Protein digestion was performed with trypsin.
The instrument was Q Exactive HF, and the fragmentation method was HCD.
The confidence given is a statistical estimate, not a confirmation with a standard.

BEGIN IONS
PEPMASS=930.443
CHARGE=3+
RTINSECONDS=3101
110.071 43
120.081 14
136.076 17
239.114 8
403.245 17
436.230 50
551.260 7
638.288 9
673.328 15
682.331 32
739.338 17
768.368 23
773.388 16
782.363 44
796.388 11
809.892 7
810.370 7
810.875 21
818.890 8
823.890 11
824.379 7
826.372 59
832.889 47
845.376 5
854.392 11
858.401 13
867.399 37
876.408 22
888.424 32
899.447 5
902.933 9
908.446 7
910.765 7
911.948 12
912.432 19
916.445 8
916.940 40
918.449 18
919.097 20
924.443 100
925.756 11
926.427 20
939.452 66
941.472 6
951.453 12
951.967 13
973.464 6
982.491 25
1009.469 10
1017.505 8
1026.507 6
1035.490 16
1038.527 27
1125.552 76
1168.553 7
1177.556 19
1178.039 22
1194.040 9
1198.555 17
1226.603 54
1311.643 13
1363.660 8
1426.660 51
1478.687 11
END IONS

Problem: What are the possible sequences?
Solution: FVRPSADDFYLDHTSVLSTSDFGGR (0.99)

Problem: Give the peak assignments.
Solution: 110.071 H immonium | 120.081 F immonium | 136.076 Y immonium | 239.114 int. HT | 403.245 b3 | 436.230 y4 | 551.260 y5 | 638.288 y6 | 673.328 y13-H2O 2+ | 682.331 y13 2+ | 739.338 y7 | 773.388 b7 | 782.363 b13 2+ | 796.388 y15 2+ | 823.890 b14-H2O 2+ | 824.379 b14-NH3 2+ | 826.372 y8 | 832.889 b14 2+ | 867.399 b15-H2O 2+ | 876.408 b15 2+ | 888.424 b8 | 916.940 b16-H2O 2+ | 924.443 p-H2O 3+ | 939.452 y9 | 951.453 y17 2+ | 973.464 b17-H2O 2+ | 982.491 b17 2+ | 1035.490 b9 | 1038.527 y10 | 1125.552 y11 | 1168.553 b21-H2O 2+ | 1177.556 b21 2+ | 1194.040 y22 2+ | 1198.555 b10 | 1226.603 y12 | 1311.643 b11 | 1363.660 y13 | 1426.660 b12 | 1478.687 y14